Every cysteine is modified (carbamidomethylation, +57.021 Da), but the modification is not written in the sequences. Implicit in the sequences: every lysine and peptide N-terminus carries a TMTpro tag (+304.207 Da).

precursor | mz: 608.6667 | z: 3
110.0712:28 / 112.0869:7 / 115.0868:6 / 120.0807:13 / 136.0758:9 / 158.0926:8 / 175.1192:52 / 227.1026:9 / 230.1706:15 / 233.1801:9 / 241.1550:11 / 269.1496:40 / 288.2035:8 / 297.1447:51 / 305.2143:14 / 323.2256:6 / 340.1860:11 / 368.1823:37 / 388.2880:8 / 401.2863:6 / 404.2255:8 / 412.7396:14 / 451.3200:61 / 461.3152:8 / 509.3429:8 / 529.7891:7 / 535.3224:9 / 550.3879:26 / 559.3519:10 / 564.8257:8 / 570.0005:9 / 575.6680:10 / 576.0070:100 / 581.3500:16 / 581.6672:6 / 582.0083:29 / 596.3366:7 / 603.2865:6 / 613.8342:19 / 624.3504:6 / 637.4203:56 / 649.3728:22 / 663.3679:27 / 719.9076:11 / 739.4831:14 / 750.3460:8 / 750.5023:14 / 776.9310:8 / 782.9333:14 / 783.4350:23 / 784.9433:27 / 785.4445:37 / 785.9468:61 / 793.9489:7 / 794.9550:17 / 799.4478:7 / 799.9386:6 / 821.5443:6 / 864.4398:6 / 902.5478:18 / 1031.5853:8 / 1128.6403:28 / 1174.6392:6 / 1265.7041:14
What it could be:
1. RHPEYAVS[Phospho]VLLR (99%)
Chemical formula: C73[13C]7H132N21[15N]2O23P
Calculated mass: 1822.9780 Da
Precursor error: +0.2 ppm
Intensity explained: 37%
Protein's organism: Bos taurus
Peaks accounted for: 110.07 is imm(H); 112.09 is imm(R-NH3); 136.08 is imm(Y); 158.09 is y1-NH3; 175.12 is y1; 288.20 is y2; 305.21 is tag ion; 401.29 is y3; 404.23 is b4-NH3++; 412.74 is b4++; 461.32 is b1; 529.79 is b6++; 564.83 is y10-H3PO4++; 576.01 is parent-H3PO4+++; 581.35 is b2-NH3; 613.83 is b8-H3PO4++; 663.37 is b9-H3PO4++; 719.91 is b10-H3PO4++; 739.48 is y7-H3PO4; 902.55 is y8-H3PO4; 1031.59 is y9-H3PO4; 1128.64 is y10-H3PO4; 1265.70 is y11-H3PO4

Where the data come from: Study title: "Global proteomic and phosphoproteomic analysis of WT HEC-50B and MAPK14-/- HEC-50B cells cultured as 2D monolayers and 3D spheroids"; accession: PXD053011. Taxonomy: Homo sapiens. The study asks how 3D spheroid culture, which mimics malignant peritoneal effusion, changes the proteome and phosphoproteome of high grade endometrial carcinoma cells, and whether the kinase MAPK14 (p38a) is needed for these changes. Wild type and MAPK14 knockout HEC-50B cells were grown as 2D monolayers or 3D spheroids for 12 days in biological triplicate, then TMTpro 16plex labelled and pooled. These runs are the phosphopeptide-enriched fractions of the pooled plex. Sample conditions: strain: HEC-50B; material: cells; time: 12 days culture; extract: phosphopeptides (Fe-NTA enrichment); mixed conditions: wild type and MAPK14 knockout, 2D monolayer and 3D spheroid; fraction: 3. The enzyme used for digestion was trypsin. Fragment spectra were generated by HCD and measured on Orbitrap Exploris 480.